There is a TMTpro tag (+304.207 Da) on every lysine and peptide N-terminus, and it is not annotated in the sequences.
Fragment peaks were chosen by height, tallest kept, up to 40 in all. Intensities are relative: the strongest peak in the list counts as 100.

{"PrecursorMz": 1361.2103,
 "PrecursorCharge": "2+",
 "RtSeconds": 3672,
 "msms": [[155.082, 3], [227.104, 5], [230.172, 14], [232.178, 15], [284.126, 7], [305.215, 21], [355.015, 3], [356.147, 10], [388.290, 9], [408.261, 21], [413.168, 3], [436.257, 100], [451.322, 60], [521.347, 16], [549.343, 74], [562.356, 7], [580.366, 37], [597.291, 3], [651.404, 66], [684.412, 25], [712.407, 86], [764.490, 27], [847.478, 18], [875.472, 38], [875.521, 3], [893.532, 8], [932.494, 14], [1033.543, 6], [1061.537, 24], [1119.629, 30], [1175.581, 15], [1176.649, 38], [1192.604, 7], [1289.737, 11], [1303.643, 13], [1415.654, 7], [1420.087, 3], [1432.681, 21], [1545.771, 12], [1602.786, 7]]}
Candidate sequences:
- MLYYGENQELGPEEIAEK, 99%
Intensity explained: 94% | Bonds covered: 16 of 17 | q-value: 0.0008 | Species: Mus musculus
Assigned peaks: internal GP = 155.082; internal PE = 227.104; internal GPE = 284.126; whole tag = 305.215; internal PEE = 356.147; a1 = 408.261; internal GPEE = 413.168; b1 = 436.257; y1 = 451.322; a2 = 521.347; b2 = 549.343; y2-H2O = 562.356; y2 = 580.366; y3 = 651.404; a3 = 684.412; b3 = 712.407; y4 = 764.490; a4 = 847.478; b4 = 875.472; y5-H2O = 875.521; y5 = 893.532; b5 = 932.494; a6 = 1033.543; b6 = 1061.537; y7 = 1119.629; b7 = 1175.581; y8 = 1176.649; y9 = 1289.737; b8 = 1303.643; b9-NH3 = 1415.654; b9 = 1432.681; b10 = 1545.771; b11 = 1602.786

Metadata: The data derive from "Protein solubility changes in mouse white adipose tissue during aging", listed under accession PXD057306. The sample derives from Mus musculus. The study examines how protein solubility (the insoluble proteome) changes in mouse white adipose tissue with aging. Soluble and insoluble tissue fractions were labeled with 18-plex TMT, pooled into one mix, and analyzed as a series of basic pH reverse phase fractions. Experimental condition: run type: fraction series; material: white adipose tissue; fraction: basic pH reverse phase fraction 26. Protease: trypsin. MS/MS on Q Exactive HF, fragmentation by HCD.